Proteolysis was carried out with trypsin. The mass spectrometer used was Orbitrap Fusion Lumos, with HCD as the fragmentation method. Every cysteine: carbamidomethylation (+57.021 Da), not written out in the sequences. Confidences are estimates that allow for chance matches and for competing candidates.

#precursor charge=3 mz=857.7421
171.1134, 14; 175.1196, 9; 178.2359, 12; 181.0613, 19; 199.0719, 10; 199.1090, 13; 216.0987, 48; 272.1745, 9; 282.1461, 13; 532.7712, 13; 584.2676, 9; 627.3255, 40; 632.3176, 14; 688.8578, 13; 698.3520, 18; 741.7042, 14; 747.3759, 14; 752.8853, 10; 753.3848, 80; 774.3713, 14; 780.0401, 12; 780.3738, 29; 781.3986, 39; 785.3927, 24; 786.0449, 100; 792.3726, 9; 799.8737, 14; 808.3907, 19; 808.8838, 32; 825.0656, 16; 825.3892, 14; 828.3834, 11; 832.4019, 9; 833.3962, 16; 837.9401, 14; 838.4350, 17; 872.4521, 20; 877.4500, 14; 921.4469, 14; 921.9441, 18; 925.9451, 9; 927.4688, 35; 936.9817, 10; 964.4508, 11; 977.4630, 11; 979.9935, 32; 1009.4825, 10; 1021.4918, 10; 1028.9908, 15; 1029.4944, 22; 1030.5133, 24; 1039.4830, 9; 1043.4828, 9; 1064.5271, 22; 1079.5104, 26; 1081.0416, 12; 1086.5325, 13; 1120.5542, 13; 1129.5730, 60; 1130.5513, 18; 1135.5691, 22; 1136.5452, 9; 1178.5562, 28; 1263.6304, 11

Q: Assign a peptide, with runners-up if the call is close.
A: SQPTTSQS[+79.9663]LGQLQAHAASAPGSNPR (prob. 98%)

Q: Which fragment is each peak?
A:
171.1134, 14 int LG; 175.1196, 9 y1; 178.2359, 12 unknown; 181.0613, 19 unknown; 199.0719, 10 b2-NH3; 199.1090, 13 int PT; 216.0987, 48 b2; 272.1745, 9 y2; 282.1461, 13 unknown; 532.7712, 13 y11 2+; 584.2676, 9 b6-H2O; 627.3255, 40 y6; 632.3176, 14 y13 2+; 688.8578, 13 y14 2+; 698.3520, 18 y7; 741.7042, 14 unknown; 747.3759, 14 unknown; 752.8853, 10 y15 2+; 753.3848, 80 unknown; 774.3713, 14 unknown; 780.0401, 12 unknown; 780.3738, 29 unknown; 781.3986, 39 y16 2+; 785.3927, 24 y8; 786.0449, 100 y23 3+; 792.3726, 9 unknown; 799.8737, 14 unknown; 808.3907, 19 unknown; 808.8838, 32 unknown; 825.0656, 16 unknown; 825.3892, 14 unknown; 828.3834, 11 unknown; 832.4019, 9 unknown; 833.3962, 16 unknown; 837.9401, 14 y17 2+; 838.4350, 17 y17 2+ isotope; 872.4521, 20 y18-H3PO4 2+; 877.4500, 14 unknown; 921.4469, 14 y18 2+; 921.9441, 18 y18 2+ isotope; 925.9451, 9 unknown; 927.4688, 35 y10; 936.9817, 10 unknown; 964.4508, 11 unknown; 977.4630, 11 unknown; 979.9935, 32 y20-H3PO4 2+; 1009.4825, 10 unknown; 1021.4918, 10 unknown; 1028.9908, 15 y20 2+; 1029.4944, 22 y20 2+ isotope; 1030.5133, 24 y21-H3PO4 2+; 1039.4830, 9 unknown; 1043.4828, 9 unknown; 1064.5271, 22 y11; 1079.5104, 26 y21 2+; 1081.0416, 12 y22-H3PO4 2+; 1086.5325, 13 unknown; 1120.5542, 13 unknown; 1129.5730, 60 y23-H3PO4 2+; 1130.5513, 18 unknown; 1135.5691, 22 y12; 1136.5452, 9 unknown; 1178.5562, 28 y23 2+; 1263.6304, 11 y13